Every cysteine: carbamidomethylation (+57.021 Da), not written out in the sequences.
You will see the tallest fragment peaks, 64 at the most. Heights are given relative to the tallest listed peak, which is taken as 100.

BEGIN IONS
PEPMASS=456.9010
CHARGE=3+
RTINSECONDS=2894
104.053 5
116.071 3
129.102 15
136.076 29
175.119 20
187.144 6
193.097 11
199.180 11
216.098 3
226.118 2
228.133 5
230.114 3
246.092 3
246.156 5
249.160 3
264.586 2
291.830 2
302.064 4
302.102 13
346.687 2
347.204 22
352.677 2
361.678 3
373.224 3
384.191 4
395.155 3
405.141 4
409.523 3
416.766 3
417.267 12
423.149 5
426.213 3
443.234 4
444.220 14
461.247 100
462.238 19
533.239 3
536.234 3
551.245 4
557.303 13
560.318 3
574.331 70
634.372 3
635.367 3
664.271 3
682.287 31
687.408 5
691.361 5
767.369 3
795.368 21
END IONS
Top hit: MKDGSYIINTAR
ID confidence: 0.98
Alternatives: none found
PTMs: none
Mass error: -4.1 ppm
Share of listed intensity explained: 67%
Cleavages seen: 6 of 11
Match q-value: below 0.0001
Taxon: Liquorilactobacillus hordei
Measured neutral mass: 1367.681 Da
Ions assigned: 104.053 (Imm-M) | 136.076 (Imm-Y) | 175.119 (y1) | 216.098 (int NT) | 228.133 (int IN) | 246.156 (y2) | 347.204 (y3) | 423.149 (int DGSY) | 443.234 (y4-H2O) | 444.220 (y4-NH3) | 461.247 (y4) | 557.303 (y5-NH3) | 574.331 (y5) | 664.271 (b6-H2O) | 682.287 (b6) | 795.368 (b7)

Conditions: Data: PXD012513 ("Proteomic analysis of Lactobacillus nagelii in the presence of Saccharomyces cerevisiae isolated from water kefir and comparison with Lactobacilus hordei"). Sample details: organism: Liquorilactobacillus hordei; strain: TMW 1.1822; material: whole culture cells; treatment: none (single culture); time: 10 hour; medium: water kefir medium. The protease used was trypsin. MS/MS on Q Exactive HF, fragmentation by HCD.